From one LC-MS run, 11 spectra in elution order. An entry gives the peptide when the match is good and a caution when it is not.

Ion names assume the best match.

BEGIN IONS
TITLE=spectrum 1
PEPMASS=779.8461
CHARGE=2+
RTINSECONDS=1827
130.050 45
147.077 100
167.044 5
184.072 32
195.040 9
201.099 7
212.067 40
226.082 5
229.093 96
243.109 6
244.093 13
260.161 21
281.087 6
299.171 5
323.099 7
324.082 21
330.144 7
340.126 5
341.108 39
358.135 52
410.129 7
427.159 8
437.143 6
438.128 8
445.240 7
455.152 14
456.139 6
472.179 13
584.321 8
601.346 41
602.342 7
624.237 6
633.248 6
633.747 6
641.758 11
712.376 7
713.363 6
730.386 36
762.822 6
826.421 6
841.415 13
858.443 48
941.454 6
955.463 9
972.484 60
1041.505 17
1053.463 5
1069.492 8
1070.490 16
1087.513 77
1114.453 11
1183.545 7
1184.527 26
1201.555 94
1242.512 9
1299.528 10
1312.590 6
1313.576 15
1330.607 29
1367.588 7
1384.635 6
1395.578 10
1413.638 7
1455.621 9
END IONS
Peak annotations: none
Proposed sequence: unassigned

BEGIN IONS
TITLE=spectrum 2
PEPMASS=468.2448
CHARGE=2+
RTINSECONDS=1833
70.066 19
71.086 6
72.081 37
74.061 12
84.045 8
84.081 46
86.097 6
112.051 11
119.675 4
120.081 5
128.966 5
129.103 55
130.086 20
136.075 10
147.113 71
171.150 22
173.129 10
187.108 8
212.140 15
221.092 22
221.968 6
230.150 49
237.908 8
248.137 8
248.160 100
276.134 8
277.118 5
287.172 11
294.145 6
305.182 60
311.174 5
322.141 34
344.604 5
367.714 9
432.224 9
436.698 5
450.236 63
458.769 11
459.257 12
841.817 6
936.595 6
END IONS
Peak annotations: none
Proposed sequence: no confident match

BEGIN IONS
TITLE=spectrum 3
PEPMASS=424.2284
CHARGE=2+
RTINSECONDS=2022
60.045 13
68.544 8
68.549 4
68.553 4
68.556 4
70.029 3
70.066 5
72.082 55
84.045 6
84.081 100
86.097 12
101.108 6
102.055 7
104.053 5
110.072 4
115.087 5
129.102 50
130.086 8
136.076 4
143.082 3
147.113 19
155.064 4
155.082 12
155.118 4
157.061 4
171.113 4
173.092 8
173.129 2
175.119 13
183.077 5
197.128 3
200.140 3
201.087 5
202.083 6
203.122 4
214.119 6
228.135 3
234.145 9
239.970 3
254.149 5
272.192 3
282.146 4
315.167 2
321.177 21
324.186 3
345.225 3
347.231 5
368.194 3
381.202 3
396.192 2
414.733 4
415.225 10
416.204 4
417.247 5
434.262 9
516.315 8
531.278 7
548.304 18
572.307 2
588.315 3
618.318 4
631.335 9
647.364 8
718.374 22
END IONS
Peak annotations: {"y1 +K": 147.11, "y2 +S": 234.15, "y3 +S": 321.18, "y4 +L": 434.26, "y5 +N": 548.30, "b2 +EA": 201.09, "y1-18": 129.10, "y1-17": 130.09, "y5-17": 531.28, "b2-18": 183.08, "b3-18": 282.15, "b4-18": 396.19, "a1": 102.06, "a2": 173.09, "parent-18^2": 415.23, "int. NLS": 315.17, "imm(S)": 60.05, "imm(V)": 72.08, "imm(E-18)": 84.05, "imm(K-17)": 84.08, "imm(L/I)": 86.10, "imm(K)": 101.11}
Proposed sequence: EAVNLSSK
Match probability: 98%
Calculated monoisotopic mass: 846.4447 Da
Precursor mass error: -2.9 ppm
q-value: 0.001
Residues whose order the peaks leave open: E1-A2

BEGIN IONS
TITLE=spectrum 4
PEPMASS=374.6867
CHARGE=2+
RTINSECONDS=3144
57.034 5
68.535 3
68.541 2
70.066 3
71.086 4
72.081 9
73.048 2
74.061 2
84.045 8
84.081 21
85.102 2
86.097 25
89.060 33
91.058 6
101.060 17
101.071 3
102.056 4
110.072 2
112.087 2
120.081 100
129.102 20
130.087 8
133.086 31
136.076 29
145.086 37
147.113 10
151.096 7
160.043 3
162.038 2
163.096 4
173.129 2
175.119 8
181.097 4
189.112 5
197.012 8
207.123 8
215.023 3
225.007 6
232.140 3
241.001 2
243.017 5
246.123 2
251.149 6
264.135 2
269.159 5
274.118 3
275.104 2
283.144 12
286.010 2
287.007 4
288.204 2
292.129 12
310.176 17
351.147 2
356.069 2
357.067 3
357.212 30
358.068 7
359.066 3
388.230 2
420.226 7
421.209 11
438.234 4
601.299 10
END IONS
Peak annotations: none
Proposed sequence: unassigned

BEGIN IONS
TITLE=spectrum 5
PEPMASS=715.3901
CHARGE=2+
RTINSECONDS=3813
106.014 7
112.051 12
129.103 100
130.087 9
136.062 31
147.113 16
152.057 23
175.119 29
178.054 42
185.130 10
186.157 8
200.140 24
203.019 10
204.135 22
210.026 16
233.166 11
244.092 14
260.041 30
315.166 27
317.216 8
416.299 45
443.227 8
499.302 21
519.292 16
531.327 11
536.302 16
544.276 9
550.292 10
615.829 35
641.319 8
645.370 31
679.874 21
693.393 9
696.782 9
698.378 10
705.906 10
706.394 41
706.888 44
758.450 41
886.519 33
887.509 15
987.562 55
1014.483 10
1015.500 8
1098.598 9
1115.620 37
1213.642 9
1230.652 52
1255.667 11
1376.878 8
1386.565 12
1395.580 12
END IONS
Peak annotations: none
Proposed sequence: none found

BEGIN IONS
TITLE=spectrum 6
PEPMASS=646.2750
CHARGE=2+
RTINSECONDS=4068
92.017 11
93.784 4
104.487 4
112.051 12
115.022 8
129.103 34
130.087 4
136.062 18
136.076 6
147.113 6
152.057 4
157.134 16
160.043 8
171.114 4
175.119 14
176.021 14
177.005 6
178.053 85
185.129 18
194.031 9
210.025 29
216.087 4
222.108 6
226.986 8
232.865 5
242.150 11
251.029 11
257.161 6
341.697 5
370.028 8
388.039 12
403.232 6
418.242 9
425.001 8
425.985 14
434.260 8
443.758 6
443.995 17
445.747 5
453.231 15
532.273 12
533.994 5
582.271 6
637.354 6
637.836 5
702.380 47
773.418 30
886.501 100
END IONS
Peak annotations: none
Proposed sequence: no peptide assigned

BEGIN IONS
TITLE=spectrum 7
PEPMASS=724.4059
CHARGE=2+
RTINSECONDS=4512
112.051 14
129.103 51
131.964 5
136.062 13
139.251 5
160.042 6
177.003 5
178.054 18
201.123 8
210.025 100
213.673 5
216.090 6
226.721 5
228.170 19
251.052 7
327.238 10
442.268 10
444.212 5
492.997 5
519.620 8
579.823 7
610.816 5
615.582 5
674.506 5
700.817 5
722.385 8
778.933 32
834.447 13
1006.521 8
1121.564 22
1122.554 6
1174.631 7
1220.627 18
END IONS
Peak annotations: {"y9": 1006.52, "y11 +TI": 1220.63, "y11^2": 610.82, "b2 +KV": 228.17}
Proposed sequence: KVTITTDSGKEIR
Match probability: 30%

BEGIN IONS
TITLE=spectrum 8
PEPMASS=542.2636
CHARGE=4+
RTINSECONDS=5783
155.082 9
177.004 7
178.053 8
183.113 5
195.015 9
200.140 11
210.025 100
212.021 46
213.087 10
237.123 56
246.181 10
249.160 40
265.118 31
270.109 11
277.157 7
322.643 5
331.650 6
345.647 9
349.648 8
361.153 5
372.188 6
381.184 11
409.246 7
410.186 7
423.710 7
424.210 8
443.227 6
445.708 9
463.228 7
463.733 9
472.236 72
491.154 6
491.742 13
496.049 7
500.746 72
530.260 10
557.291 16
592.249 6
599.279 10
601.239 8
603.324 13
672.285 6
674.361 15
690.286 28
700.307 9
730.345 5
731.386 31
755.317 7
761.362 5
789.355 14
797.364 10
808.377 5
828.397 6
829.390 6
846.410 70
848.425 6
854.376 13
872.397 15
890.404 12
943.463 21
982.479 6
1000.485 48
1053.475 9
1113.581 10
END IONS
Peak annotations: {"y2 +VK": 246.18, "y3 +Y": 409.25, "y5 +GH": 603.32, "y6 +A": 674.36, "y7 +G": 731.39, "b2 +AK": 200.14, "b4 +DG": 372.19, "b5 +A": 443.23, "b6 +S": 530.26, "b7 +C(cam)": 690.29, "b7^2": 345.65, "b8 +V": 789.36, "b9 +T": 890.40, "b9^2": 445.71, "b10 +Y": 1053.48, "y8-17": 828.40, "y9-17^2": 463.23, "y10-17": 982.48, "y10-17^2": 491.74, "b2-17": 183.11, "b7-18": 672.29, "b9-18": 872.40, "a8": 761.36, "int. C(cam)VT": 361.15, "y9-17^2+i": 463.73}
Proposed sequence: AKDGASC(cam)VTYIGPNGAGHYVK selected as M+1
Match probability: 90%
Calculated monoisotopic mass: 2164.0371 Da
Residues whose order the peaks leave open: A1-K2, D3-G4, I11-N14, G17-H18, V20-K21

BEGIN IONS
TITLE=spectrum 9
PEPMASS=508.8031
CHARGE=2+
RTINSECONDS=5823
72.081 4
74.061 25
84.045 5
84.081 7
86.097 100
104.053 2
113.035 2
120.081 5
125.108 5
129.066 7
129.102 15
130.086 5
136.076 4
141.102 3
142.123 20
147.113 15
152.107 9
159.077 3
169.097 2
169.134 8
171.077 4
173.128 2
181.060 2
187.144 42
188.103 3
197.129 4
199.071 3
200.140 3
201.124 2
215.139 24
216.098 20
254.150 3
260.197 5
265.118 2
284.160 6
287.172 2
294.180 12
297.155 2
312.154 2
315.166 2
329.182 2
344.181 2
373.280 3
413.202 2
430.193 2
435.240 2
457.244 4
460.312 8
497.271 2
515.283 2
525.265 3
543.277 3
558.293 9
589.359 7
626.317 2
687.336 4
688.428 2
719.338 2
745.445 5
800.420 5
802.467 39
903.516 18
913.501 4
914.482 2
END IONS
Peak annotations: {"y1 +K": 147.11, "y2 +I": 260.20, "y4 +LS": 460.31, "y7 +IND": 802.47, "y8 +T": 903.52, "b2 +IT": 215.14, "y1-18": 129.10, "y1-17": 130.09, "b2-18": 197.13, "a2": 187.14, "int. LS-28": 173.13, "int. LS": 201.12, "int. NDLS": 430.19, "imm(T)": 74.06, "imm(K-17)": 84.08, "imm(L/I)": 86.10}
Proposed sequence: ITINDLSIK
Match probability: 70%
Another precursor seems to contribute: TNLETYFK (2+, m/z 508.26): b2 216.10, y2 294.18, b3 329.18, y3 457.24, y4 558.29, y5 687.34, y6 800.42

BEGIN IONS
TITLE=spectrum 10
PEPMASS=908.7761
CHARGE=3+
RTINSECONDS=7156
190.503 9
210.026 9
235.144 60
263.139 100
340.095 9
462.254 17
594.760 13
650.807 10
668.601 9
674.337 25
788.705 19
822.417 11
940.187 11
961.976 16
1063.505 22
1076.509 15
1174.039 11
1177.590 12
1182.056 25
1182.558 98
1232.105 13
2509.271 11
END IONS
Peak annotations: none
Proposed sequence: not identified

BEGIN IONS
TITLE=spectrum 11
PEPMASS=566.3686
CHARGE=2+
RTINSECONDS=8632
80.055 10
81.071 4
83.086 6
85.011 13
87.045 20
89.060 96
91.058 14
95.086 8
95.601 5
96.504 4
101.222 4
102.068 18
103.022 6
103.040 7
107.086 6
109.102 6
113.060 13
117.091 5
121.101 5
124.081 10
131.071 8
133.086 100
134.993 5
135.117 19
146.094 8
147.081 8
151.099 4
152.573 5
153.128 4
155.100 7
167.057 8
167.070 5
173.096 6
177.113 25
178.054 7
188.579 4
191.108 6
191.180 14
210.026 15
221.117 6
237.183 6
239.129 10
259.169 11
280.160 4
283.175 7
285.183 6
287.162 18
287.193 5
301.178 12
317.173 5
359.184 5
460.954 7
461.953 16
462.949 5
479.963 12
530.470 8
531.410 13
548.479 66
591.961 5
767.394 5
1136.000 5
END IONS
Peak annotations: none
Proposed sequence: not identified

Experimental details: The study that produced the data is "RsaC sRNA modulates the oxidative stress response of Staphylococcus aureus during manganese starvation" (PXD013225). Organism(s): Staphylococcus aureus. The study examines how the atypical small RNA RsaC of Staphylococcus aureus controls the oxidative stress response, manganese import and nutritional immunity. Label-free proteomics compared cytoplasmic proteins of tested strains grown for 6 h in BHI or in manganese-depleted (chelex-treated) BHI with or without added MnCl2. Cytoplasmic protein extracts from cells grown 6 h, trypsin digestion, label-free spectral count nanoLC-MS/MS (TripleTOF 5600 or Q Exactive), in triplicate. The sample: material: cytoplasmic proteins; method: label-free nanoLC-MS/MS. Proteins were digested with trypsin.